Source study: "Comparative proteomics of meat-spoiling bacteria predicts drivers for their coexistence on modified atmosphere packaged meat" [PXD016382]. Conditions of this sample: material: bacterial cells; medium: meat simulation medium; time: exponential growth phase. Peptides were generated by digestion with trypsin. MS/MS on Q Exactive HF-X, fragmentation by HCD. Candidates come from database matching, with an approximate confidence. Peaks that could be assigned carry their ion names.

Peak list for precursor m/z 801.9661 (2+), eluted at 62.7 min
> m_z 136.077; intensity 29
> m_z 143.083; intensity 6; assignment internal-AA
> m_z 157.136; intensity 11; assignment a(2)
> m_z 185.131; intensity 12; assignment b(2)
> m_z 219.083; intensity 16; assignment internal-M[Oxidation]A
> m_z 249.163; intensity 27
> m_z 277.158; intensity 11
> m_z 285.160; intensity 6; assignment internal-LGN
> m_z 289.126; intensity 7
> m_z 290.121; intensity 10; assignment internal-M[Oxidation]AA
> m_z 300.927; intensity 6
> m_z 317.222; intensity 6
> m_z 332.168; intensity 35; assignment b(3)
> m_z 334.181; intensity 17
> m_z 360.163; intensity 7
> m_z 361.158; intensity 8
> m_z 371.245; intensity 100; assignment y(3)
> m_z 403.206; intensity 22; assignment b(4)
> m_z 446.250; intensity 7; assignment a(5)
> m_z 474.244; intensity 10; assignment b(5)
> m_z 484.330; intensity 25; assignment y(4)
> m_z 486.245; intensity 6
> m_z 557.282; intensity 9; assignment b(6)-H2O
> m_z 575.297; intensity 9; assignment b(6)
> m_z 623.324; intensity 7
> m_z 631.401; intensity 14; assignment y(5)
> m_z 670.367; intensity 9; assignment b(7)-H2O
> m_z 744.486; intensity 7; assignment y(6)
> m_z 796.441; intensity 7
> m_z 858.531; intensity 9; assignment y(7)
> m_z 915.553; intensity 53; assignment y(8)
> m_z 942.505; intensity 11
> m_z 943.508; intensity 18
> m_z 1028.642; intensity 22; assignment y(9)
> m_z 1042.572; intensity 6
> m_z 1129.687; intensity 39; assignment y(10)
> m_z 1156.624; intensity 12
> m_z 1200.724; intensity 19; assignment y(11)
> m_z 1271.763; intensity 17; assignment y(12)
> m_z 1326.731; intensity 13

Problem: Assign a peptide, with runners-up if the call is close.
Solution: AIM[Oxidation]AATLGNLFIPRV, 99%

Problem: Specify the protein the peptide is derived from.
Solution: Ornithine carbamoyltransferase (argF, A0AAW8R9Z6, Carnobacterium divergens), residues 324 to 338; number of other genes with the same peptide: 1.

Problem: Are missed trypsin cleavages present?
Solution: Missed sites: 1, after R14.